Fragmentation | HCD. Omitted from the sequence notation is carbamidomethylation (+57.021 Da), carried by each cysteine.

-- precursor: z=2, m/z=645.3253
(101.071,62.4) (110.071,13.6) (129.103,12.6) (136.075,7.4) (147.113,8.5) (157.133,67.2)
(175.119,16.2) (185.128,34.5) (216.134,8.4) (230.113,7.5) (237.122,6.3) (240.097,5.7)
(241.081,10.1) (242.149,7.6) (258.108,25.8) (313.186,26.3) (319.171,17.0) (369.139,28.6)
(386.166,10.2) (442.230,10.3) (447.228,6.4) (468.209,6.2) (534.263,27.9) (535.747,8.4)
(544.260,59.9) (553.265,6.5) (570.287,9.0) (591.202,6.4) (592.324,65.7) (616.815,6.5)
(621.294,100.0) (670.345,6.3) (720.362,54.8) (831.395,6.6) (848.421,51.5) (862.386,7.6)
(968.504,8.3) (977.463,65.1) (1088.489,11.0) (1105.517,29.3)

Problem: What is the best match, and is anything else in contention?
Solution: AIQEQVSSQGSR
Conf.: 99%

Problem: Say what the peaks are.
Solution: 101.071 is Q immonium, 157.133 is a2, 175.119 is y1, 185.128 is b2, 230.113 is int(QE-CO), 240.097 is int(QE-H2O), 242.149 is int(IQ), 258.108 is int(QE), 313.186 is b3, 319.171 is y3, 386.166 is int(QEQ), 442.230 is b4, 447.228 is y4, 534.263 is y5, 544.260 is y10-H2O 2+, 553.265 is y10 2+, 570.287 is b5, 621.294 is y6, 720.362 is y7, 831.395 is y8-NH3, 848.421 is y8, 977.463 is y9, 1088.489 is y10-NH3, 1105.517 is y10

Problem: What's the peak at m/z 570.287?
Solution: For m/z 570.287, the assignment is b5: the first 5 residues (AIQEQ), charge 1+.

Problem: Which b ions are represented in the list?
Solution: b2, b3, b4 and b5.

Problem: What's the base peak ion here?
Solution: The signal at m/z 621.294 corresponds to y6, namely the last 6 residues (SSQGSR), charge 1+.